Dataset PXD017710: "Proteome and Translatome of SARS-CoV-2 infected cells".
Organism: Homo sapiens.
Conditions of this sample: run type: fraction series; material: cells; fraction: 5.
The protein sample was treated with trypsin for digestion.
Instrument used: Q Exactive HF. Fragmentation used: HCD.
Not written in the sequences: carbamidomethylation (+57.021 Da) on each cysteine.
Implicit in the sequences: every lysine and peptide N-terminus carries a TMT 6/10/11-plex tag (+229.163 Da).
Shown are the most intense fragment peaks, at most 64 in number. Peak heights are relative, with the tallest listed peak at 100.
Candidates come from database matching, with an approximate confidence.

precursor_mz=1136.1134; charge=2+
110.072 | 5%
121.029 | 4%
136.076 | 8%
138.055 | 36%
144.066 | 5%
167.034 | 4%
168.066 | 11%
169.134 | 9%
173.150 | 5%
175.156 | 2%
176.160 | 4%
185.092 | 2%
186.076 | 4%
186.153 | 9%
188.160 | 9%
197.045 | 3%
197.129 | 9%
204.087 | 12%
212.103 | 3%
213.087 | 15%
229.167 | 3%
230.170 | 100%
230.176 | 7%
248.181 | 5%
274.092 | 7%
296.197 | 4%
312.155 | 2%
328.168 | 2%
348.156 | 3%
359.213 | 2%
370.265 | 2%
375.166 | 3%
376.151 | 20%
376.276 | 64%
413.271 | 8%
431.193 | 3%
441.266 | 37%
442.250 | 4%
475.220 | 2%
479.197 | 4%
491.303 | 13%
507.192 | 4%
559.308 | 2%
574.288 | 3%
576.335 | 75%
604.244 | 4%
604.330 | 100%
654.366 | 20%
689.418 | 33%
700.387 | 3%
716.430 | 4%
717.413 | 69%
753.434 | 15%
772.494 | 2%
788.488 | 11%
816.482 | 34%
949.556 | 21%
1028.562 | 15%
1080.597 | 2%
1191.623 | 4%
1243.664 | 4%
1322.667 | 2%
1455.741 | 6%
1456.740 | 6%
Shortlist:
1. PNYIVPDYMPVVYDK | 99%
PTMs: only the fixed ones
Chemical formula: C102[13C]8H165N19[15N]2O28S
Share of listed intensity explained: 81%
Backbone bonds with an ion: 11 of 14
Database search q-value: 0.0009
Measured neutral mass: 2270.212 Da
Residues the ladder does not order: P1-N2, P6-D7, P10-V11
Peaks accounted for:
376.276: y1
491.303: y2
654.366: y3
753.434: y4
949.556: y6
1080.597: y7
1243.664: y8
1455.741: y10
441.266: b2
604.330: b3
717.413: b4
816.482: b5
1028.562: b7
1191.623: b8
1322.667: b9
700.387: b4-17
413.271: a2
576.335: a3
689.418: a4
788.488: a5
169.134: VP-28 internal
185.092: PD-28 internal
197.129: VP internal
213.087: PD internal
296.197: PVV internal
312.155: VPD internal
328.168: MPV internal
376.151: PDY internal
475.220: VPDY internal
507.192: PDYM internal
574.288: PVVYD internal
604.244: PDYMP internal
136.076: immonium Y
230.170: cleaved tag
1456.740: y10 M+1